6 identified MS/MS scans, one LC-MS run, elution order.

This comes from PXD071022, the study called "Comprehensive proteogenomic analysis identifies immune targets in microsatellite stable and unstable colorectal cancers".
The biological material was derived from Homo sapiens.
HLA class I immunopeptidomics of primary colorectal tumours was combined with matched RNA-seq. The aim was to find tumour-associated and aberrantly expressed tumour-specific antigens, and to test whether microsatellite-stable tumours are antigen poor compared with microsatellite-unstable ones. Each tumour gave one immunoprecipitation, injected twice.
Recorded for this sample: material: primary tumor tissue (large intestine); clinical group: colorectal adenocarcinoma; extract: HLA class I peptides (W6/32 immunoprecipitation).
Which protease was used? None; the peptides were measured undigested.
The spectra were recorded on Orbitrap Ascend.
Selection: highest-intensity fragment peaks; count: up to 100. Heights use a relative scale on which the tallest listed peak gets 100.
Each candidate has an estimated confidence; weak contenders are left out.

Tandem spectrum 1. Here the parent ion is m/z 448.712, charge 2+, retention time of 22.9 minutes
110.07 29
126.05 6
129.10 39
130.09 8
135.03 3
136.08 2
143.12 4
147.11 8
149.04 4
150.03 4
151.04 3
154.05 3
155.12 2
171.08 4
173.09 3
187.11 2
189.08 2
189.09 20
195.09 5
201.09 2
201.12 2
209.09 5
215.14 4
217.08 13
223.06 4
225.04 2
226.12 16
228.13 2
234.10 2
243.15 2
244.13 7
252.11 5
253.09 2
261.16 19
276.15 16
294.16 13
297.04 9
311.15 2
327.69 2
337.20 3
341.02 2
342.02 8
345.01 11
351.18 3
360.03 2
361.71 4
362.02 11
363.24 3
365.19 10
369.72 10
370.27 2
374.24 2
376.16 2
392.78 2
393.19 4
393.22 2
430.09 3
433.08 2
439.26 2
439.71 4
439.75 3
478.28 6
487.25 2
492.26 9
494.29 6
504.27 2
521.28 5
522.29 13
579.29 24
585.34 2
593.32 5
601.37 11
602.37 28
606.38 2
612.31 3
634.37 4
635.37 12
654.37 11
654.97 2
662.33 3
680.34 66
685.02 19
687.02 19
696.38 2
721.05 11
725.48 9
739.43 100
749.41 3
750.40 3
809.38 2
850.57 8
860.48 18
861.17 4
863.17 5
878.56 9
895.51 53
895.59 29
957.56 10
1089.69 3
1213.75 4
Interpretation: SETSVRSM
ID confidence: almost certain
Not ruled out: none
Elemental formula: C34H61N11O15S
Taxon: Homo sapiens
Peak labels:
680.34 → y(6)
579.29 → y(5)
189.09 → a(2)
217.08 → b(2)
492.26 → y(4)
393.19 → y(3)
439.71 → precursor-H2O++
662.33 → y(6)-H2O
376.16 → y(3)-NH3
809.38 → y(7)
Apparently also in the isolation window: GVHGGLINK/2 at m/z 447.76, with y(1) 147.11, y(2) 261.16, b(3) 294.16, b(4) 351.18, y(3) 374.24, b(6) 521.28, y(6) 601.37, b(7) 634.37

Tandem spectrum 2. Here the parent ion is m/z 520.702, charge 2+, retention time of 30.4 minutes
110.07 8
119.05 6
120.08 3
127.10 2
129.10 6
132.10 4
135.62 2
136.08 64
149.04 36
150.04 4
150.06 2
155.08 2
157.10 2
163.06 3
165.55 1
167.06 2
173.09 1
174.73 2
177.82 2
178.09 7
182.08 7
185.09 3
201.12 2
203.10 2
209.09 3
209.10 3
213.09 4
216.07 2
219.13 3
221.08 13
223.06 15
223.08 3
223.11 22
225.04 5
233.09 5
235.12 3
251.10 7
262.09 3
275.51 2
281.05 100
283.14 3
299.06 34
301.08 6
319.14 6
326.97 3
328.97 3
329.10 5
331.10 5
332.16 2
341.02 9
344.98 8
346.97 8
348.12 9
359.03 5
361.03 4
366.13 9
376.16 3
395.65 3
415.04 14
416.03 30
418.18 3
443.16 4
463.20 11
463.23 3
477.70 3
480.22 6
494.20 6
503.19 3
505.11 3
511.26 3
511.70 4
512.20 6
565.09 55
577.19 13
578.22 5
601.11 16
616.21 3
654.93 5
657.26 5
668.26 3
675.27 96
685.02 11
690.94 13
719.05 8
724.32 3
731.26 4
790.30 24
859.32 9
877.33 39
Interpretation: YSDPDSGHY
ID confidence: almost certain
Not ruled out: none
Elemental formula: C45H57N11O18
Taxon: Homo sapiens
Peak labels:
675.27 → y(6)
136.08 → immonium Y
877.33 → y(8)
790.30 → y(7)
223.11 → a(2)
463.20 → y(4)
348.12 → b(3)-H2O
859.32 → b(8)
366.13 → b(3)
110.07 → immonium H
251.10 → b(2)
182.08 → y(1)
319.14 → y(2)
494.20 → int(PDSGH)
657.26 → y(6)-H2O
233.09 → b(2)-H2O
511.70 → precursor-H2O++
395.65 → y(7)++
376.16 → y(3)

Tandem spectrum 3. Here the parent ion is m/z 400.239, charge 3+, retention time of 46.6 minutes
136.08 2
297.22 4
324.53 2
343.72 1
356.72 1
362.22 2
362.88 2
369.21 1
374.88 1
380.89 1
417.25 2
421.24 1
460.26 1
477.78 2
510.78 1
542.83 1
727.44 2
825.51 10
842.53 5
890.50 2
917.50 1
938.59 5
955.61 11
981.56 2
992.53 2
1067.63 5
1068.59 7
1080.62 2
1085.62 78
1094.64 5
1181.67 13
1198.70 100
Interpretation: NEIRRLERL
ID confidence: highly likely
Not ruled out: none
Elemental formula: C50H91N19O15
Peak labels:
1198.70 → precursor
955.61 → y(7)
825.51 → y(6)-NH3
938.59 → y(7)-NH3
842.53 → y(6)
1067.63 → y(8)-NH3
362.22 → y(8)+++
417.25 → y(3)
542.83 → y(8)++
343.72 → y(5)++

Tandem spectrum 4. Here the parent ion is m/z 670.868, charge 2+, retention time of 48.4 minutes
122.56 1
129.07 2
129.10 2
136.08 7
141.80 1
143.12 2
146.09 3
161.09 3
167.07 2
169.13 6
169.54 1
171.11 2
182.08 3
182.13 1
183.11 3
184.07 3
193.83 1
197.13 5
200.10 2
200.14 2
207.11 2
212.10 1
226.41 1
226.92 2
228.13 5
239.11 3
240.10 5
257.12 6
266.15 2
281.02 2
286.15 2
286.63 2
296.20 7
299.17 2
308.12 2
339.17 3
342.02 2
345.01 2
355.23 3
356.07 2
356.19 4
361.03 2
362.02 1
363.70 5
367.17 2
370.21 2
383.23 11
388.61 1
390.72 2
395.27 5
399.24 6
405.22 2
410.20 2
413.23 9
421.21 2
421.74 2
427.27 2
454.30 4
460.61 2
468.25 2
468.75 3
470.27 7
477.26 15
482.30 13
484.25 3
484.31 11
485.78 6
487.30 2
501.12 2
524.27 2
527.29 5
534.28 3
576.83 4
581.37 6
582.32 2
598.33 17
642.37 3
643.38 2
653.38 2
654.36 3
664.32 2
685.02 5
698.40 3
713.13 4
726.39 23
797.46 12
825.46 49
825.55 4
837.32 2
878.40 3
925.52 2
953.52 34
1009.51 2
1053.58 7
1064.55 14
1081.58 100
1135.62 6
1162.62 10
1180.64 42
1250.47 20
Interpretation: RELAQQVQQVAA
ID confidence: almost certain
Not ruled out: none
Elemental formula: C56H97N19O19
Taxon: Homo sapiens
Peak labels:
1081.58 → b(9)
825.46 → b(7)
1180.64 → b(10)
953.52 → b(8)
726.39 → b(6)
598.33 → b(5)
477.26 → b(8)++
1064.55 → b(9)-NH3
797.46 → a(7)
413.23 → b(7)++
470.27 → b(4)
1053.58 → a(9)
257.12 → int(QQ)
399.24 → b(3)
363.70 → b(6)++
228.13 → int(QV)
356.19 → int(QQV)
484.25 → int(QQVQ)
468.75 → b(8)-NH3++
698.40 → a(6)
161.09 → y(2)
200.14 → int(QV-CO)
582.32 → b(10)-NH3++
925.52 → a(8)
370.21 → y(4)-H2O
286.15 → b(2)
468.25 → b(8)-H2O++
299.17 → int(QVA)
171.11 → int(VA)
200.10 → int(AQ)
143.12 → int(VA-CO)

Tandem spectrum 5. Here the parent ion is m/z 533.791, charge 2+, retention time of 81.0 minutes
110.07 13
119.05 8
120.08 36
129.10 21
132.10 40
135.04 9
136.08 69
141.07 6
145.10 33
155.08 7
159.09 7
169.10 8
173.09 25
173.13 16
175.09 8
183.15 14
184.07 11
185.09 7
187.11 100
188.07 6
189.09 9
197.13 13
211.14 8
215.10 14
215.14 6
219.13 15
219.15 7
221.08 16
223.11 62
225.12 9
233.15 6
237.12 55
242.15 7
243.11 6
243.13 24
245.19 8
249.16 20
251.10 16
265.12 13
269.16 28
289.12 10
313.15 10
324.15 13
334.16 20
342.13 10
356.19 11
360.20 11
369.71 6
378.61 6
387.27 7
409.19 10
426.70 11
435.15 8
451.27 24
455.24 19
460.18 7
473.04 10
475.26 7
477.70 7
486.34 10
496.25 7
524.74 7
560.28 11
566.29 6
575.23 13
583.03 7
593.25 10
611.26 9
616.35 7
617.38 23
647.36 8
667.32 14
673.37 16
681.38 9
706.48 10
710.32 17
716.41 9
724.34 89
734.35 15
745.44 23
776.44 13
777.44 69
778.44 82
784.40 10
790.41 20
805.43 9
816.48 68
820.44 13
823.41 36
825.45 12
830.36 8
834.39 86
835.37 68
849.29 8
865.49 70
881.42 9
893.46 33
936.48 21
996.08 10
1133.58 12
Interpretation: SYAQMVRVL
ID confidence: almost certain
Not ruled out: none
Elemental formula: C47H79N13O13S
Taxon: Homo sapiens
Peak labels:
136.08 → immonium Y
816.48 → y(7)
223.11 → a(2)
132.10 → y(1)
745.44 → y(6)
617.38 → y(5)
251.10 → b(2)
486.34 → y(4)
387.27 → y(3)

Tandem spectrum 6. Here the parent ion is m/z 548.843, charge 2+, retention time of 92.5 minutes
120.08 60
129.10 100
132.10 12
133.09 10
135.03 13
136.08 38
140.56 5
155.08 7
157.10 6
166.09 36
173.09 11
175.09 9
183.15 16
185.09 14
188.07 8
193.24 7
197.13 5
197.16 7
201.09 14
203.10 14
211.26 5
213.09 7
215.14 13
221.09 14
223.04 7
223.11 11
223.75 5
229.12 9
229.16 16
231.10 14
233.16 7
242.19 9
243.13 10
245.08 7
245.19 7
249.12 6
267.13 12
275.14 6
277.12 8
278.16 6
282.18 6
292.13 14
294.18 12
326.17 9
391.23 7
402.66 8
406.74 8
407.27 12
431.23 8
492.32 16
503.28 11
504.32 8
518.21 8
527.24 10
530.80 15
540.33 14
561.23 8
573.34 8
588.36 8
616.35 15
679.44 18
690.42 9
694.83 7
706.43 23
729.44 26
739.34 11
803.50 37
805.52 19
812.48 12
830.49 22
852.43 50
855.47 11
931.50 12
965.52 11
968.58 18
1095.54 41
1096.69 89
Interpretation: KYVLSVLKF
ID confidence: almost certain
Not ruled out: none
Elemental formula: C55H89N11O12
Taxon: Homo sapiens
Peak labels:
1096.69 → precursor
120.08 → immonium F
136.08 → immonium Y
803.50 → b(7)
166.09 → y(1)
805.52 → y(7)
968.58 → y(8)
540.33 → precursor-NH3++
294.18 → y(2)
407.27 → y(3)
690.42 → b(6)
504.32 → b(4)
573.34 → b(5)-H2O
391.23 → b(3)
275.14 → b(2)-NH3